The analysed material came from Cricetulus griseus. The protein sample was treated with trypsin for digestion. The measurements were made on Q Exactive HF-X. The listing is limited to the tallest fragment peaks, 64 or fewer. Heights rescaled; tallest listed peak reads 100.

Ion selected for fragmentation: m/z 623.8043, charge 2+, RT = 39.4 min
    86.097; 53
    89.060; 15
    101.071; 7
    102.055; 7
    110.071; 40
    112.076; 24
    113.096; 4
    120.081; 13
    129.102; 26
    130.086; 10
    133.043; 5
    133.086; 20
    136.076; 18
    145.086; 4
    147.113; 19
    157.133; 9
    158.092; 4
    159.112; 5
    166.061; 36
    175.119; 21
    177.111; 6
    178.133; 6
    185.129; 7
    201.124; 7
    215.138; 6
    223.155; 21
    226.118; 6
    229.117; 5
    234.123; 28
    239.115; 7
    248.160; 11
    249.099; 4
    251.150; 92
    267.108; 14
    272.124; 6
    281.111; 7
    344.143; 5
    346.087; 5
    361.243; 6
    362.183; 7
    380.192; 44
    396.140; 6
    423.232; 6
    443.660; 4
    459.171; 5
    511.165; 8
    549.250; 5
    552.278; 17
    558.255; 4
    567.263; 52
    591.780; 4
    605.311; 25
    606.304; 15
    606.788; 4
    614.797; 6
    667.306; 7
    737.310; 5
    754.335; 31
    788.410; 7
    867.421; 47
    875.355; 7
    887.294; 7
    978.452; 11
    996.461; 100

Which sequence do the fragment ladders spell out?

With a charge of 2+, the precursor at m/z 623.8043 amounts to 1245.594 Da as a neutral molecule.

y ladder, starting at 19.018 for water plus a proton, read from the C-terminus:
y1 175.119: +156.101 = R
y3 423.232: +248.113 = a gap that may be F + T (this step gives no order)
y4 552.278: +129.046 = E
y5 667.306: +115.028 = tentatively D
y6 754.335: +87.029 = S
y7 867.421: +113.086 = L/I
y8 996.461: +129.040 = E
Interval from the last y ion to the full peptide (MH+): 250.14 = a gap that may be H + L/I (this step gives no order)

b ladder from the N-terminus, baseline proton = 1.007:
b2 251.150: +250.143 = a gap that may be H + L/I (this step gives no order)
b3 380.192: +129.042 = E

So far the sequence reads <gap 250.143>ELS<gap 115.028>E<gap 248.113>R, with masses in place of the unread parts. Read L as L or I.

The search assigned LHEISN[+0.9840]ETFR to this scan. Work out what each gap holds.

250.143: LH, 250.143 by calculation
115.028: N[+0.9840], 115.027 by calculation
248.113: TF, 248.116 by calculation
Calculated mass 1245.599 Da; observed 1245.594 Da.

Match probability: 0.98
Labelled peaks:
86.097  Imm-L/I
102.055  Imm-E
110.071  Imm-H
120.081  Imm-F
158.092  y1-NH3
175.119  y1
201.124  internal IS
223.155  a2
239.115  internal HE-CO
249.099  internal HE-H2O
251.150  b2
267.108  internal HE
362.183  b3-H2O
380.192  b3
423.232  y3
552.278  y4
558.255  y9-H2O²⁺
567.263  y9²⁺
614.797  p-H2O²⁺
667.306  y5
737.310  y6-NH3
754.335  y6
867.421  y7
978.452  y8-H2O
996.461  y8